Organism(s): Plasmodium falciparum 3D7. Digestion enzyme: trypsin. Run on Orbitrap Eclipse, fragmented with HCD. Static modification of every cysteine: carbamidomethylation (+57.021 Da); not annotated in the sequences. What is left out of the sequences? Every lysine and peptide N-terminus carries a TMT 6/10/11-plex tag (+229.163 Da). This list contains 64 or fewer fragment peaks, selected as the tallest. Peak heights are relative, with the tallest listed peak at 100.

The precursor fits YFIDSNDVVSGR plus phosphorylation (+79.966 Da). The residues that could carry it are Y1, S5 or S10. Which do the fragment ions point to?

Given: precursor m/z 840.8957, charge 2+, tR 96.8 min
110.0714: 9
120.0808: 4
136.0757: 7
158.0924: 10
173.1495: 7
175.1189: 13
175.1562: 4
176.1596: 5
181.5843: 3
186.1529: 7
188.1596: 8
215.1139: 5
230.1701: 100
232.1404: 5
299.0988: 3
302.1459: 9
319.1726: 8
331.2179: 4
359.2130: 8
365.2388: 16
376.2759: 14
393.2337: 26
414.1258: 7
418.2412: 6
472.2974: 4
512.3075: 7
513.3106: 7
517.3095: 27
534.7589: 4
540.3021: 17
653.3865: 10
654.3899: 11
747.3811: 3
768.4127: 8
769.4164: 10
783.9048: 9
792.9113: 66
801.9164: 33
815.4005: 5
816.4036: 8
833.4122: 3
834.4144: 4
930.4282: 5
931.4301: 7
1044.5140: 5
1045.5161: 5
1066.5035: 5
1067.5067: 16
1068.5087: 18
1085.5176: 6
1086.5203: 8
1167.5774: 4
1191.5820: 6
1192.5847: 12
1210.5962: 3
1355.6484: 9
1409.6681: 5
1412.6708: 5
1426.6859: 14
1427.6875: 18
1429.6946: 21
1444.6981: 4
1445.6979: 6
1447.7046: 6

The position is S5, as in YFIDS[Phospho]NDVVSGR. For b1 at 393.2337, b2 at 540.3021 and b3 at 653.3865, S5 gives a match and placement on Y1 gives none. Ion evidence (y3 at 319.1726, y4 at 418.2412 and y5 at 517.3095) fits S5, not S10.

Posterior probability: 99%
Explained peaks: immonium F at 120.0808 | immonium Y at 136.0757 | y1-NH3 at 158.0924 | y1 at 175.1189 | y2-NH3 at 215.1139 | tag ion at 230.1701 | y2 at 232.1404 | y3-NH3 at 302.1459 | y3 at 319.1726 | a1 at 365.2388 | b1 at 393.2337 | y4 at 418.2412 | a2 at 512.3075 | y5 at 517.3095 | b2 at 540.3021 | b3 at 653.3865 | b4 at 768.4127 | y8-H3PO4 at 815.4005 | y9-H3PO4 at 930.4282 | b7-H3PO4 at 1066.5035